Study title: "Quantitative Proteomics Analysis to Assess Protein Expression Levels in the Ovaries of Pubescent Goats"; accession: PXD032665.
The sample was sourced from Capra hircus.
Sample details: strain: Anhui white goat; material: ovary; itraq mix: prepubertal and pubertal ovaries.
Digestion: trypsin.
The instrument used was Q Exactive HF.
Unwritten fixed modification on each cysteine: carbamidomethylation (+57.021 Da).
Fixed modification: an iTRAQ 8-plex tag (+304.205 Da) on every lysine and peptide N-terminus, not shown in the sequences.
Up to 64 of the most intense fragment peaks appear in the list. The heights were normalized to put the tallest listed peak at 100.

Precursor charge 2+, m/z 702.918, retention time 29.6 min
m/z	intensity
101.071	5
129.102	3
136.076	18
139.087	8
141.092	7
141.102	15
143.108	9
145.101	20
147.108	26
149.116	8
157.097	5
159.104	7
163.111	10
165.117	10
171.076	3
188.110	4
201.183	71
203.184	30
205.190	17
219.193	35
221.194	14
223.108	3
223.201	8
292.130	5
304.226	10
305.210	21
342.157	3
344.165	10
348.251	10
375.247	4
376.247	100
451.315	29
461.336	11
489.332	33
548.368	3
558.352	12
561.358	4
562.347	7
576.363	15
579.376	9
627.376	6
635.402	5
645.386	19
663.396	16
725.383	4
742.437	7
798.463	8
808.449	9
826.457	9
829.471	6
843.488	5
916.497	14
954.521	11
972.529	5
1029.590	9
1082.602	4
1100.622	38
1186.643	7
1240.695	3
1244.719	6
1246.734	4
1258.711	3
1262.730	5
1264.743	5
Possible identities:
  ALSSYQK: very strong
PTMs: only the fixed ones | Chemical formula: C49[13C]14H105N15[15N]2O18 | Monoisotopic mass: 1403.8234 Da | Explained intensity: 47% | Bonds covered: 6 of 6 | Observed mass: 1403.821 Da | Residues whose order the peaks leave open: none
Fragment ions:
- immonium Q, 101.071
- immonium Y, 136.076
- int YQ, 292.130
- cleaved tag, 305.210
- a1, 348.251
- b1, 376.247
- y1, 451.315
- a2, 461.336
- b2, 489.332
- a3, 548.368
- b3-H2O, 558.352
- y2-NH3, 562.347
- b3, 576.363
- y2, 579.376
- a4, 635.402
- b4-H2O, 645.386
- b4, 663.396
- y3, 742.437
- a5, 798.463
- b5-H2O, 808.449
- b5, 826.457
- y4, 829.471
- y5, 916.497
- b6, 954.521
- y6, 1029.590